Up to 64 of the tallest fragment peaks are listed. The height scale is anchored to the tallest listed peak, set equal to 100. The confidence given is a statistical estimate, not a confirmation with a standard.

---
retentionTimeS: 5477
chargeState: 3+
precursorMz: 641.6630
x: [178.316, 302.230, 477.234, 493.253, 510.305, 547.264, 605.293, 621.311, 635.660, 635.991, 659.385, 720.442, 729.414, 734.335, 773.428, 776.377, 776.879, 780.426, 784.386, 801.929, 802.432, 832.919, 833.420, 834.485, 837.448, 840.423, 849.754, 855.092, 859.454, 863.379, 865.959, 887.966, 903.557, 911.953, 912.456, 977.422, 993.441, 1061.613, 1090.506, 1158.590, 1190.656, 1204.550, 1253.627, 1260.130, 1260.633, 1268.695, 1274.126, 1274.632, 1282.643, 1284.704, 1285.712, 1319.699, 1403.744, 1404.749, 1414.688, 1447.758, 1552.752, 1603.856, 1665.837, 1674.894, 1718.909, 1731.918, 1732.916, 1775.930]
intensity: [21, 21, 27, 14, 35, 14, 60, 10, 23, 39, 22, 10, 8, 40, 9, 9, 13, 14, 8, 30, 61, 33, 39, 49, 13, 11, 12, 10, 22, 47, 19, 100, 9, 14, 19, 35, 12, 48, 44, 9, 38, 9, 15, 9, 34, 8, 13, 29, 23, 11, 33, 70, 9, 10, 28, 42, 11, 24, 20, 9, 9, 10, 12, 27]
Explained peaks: 493.253 (y4), 621.311 (y5 +Q), 993.441 (y8 +NEE), 784.386 (y13^2), 477.234 (z4), 605.293 (z5 +Q), 734.335 (z6 +E), 863.379 (z7 +E), 977.422 (z8 +N), 1090.506 (z9 +L), 1204.550 (z10 +N), 1414.688 (z12 +LP), 776.377 (z13^2 +H), 832.919 (z14^2 +L), 510.305 (c4), 720.442 (c6 +LP), 834.485 (c7 +N), 1061.613 (c9 +LN), 1190.656 (c10 +E), 1319.699 (c11 +E), 1447.758 (c12 +Q), 1603.856 (c13 +R), 802.432 (c13^2), 859.454 (c14^2 +N), 887.966 (c15^2 +G), 1775.930 (y15-H2O), 1552.752 (z13+H), 1665.837 (z14+H), 635.660 (parent-H2O^3), 635.991 (parent-NH3^3), 776.879 (z13^2 M+1), 833.420 (z14^2 M+1)
Match: EILHLPNLNEEQRNGF (high, 99%)
Chemical formula: C84H131N25O27
Intensity explained: 68%
Protein match: Immunoglobulin G-binding protein A (spa, P38507)
Position in protein: 226-241
Taxon: Staphylococcus aureus
Residues whose order the peaks leave open: E1-I2, L5-P6

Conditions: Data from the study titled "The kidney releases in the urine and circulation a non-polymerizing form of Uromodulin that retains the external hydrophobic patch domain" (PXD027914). Species sampled: Homo sapiens. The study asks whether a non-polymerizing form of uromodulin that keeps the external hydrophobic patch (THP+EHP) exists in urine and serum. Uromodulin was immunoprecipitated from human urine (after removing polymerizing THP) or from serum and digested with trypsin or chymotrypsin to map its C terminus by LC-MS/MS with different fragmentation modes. Sample conditions: method: Orbitrap Fusion Lumos, chymotrypsin digest, EThcD. Digestion of the proteins employed chymotrypsin. Fragmentation technique: EThcD.